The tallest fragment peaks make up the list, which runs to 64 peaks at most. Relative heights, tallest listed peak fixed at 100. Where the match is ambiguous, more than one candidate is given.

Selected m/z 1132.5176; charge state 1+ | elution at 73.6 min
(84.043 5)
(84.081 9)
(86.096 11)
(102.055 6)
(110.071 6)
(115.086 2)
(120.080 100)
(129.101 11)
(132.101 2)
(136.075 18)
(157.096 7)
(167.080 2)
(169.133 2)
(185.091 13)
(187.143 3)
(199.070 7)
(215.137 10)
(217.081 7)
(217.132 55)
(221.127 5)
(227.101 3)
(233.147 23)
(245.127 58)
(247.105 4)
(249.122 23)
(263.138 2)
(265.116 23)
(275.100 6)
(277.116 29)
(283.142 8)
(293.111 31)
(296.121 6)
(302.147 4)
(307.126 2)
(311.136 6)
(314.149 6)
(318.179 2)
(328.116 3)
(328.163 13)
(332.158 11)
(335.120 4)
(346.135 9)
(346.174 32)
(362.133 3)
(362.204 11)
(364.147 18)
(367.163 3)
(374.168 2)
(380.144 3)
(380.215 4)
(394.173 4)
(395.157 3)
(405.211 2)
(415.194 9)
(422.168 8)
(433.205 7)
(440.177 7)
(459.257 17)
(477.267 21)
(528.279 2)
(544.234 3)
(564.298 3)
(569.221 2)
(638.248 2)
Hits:
* EYFESPFTI, 0.99
Chemical formula: C55H73N9O17; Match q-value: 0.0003; Precursor neutral mass: 1131.510 Da; Residues whose order the peaks leave open: E1-Y2
Identified fragments: 84.04 is immonium E-H2O, 86.10 is immonium L/I, 102.06 is a1, 120.08 is immonium F, 132.10 is y1, 136.08 is immonium Y, 215.14 is y2-H2O, 233.15 is y2, 265.12 is a2, 293.11 is b2, 314.15 is internal-SPF-H2O, 328.16 is internal-PFT-H2O, 332.16 is internal-SPF, 346.14 is internal-FES-H2O, 346.17 is internal-PFT, 362.20 is y3-H2O, 364.15 is internal-FES, 380.22 is y3, 433.21 is internal-SPFT, 440.18 is b3, 459.26 is y4-H2O, 477.27 is y4, 564.30 is y5, 569.22 is b4

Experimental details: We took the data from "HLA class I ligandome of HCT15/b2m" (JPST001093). The analysed material came from Homo sapiens. Immunopeptidomics study profiling the HLA class I ligandome (peptides presented by HLA class I) of the colorectal cancer cell line HCT15 carrying beta-2-microglobulin (HCT15/b2m). HLA class I complexes were immunoprecipitated with the W6/32 antibody and the eluted peptides analysed by LC-MS/MS; a single run is deposited. Prep note: protease digestion skipped. Mass spectrometer used: Q Exactive.